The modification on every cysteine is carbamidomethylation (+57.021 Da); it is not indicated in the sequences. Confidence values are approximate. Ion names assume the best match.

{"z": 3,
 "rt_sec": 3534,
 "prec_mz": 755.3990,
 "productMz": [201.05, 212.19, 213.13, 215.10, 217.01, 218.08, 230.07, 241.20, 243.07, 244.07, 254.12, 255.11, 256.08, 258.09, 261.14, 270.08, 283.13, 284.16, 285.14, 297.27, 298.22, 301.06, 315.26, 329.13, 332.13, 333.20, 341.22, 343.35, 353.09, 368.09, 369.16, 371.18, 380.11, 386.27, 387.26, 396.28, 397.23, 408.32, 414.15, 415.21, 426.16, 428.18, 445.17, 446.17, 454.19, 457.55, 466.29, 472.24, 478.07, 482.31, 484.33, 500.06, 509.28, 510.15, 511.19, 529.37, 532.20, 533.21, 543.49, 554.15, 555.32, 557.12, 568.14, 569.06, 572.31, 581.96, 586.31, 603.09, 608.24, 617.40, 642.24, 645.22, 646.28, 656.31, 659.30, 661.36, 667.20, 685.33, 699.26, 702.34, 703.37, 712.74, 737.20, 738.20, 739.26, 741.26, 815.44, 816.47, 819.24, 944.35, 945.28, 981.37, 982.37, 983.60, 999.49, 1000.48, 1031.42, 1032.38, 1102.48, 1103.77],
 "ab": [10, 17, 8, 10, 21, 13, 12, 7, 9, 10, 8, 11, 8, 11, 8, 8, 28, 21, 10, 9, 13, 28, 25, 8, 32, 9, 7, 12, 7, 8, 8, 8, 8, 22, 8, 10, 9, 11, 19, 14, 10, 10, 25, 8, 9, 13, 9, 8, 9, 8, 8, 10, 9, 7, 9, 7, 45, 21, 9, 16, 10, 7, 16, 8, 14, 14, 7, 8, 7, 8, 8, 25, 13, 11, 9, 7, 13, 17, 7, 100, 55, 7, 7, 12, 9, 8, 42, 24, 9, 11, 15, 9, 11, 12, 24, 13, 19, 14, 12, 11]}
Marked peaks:
y2: 218.08
y3: 332.13
y4: 445.17
y5: 532.20
y7: 702.34
y8: 815.44
y8++: 408.32
y9: 944.35
y10: 1031.42
y11: 1102.48
b3: 230.07
b4: 301.06
b5: 414.15
b7: 572.31
b8: 685.33
b11: 999.49
b12++: 581.96
b13++: 617.40
y2-NH3: 201.05
y4-NH3: 428.18
b13-H2O++: 608.24
y19++ or b11-NH3: 982.37
y4 isotope: 446.17
y5 isotope: 533.21
y7 isotope: 703.37
y8 isotope: 816.47
b11 isotope: 1000.48
y10 isotope: 1032.38
Assignment: AGTAIGTIANEYASELGLSINAK [confident]
Elemental formula: C98H162N26O35 | Monoisotopic mass: 2263.1696 Da | Precursor mass error: +2.5 ppm | Matched intensity: 45% | Protein match: Putative sugar kinase YoaC (yoaC, O34861) | Location: 210-232 | Taxon: Bacillus subtilis | Residues whose order the peaks leave open: A1-T3, G6-T7, A9-E11, G17-L18, A22-K23

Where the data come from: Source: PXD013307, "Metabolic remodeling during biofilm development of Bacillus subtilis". This one is from Bacillus subtilis subsp. subtilis NCIB 3610 = ATCC 6051 = DSM 10. Digested with trypsin. Tandem mass spectra were obtained by HCD. Fragments were measured at unit resolution, so match them within 0.5 m/z.